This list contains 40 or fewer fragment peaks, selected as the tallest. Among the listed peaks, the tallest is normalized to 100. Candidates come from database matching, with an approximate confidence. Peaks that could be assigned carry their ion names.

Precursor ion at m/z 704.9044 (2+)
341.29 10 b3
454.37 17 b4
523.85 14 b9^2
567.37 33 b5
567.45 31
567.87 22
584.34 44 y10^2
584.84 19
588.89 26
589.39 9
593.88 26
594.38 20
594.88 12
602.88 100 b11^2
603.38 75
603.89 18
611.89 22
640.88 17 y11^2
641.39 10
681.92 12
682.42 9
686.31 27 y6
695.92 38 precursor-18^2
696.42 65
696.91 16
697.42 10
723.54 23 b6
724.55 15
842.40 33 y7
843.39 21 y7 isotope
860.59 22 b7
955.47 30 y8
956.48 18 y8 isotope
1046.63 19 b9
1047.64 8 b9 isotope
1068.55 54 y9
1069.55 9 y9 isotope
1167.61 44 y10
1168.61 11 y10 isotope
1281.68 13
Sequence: KLVLIRHGESAW
Conf.: very strong, 99%
Mods: none | Protein: Phosphoglycerate mutase 1 (PGAM1, P18669) | Location: 5-16 | Residues whose order the peaks leave open: G8-E9, S10-A11

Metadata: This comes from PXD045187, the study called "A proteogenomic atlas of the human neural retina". Species: Homo sapiens. Recorded for this sample: material: neural retina; clinical group: healthy (no visual impairment). The sample was digested using chymotrypsin. Note that the instrument was timsTOF Pro 2. Expect fragment mass errors of up to 0.5 m/z.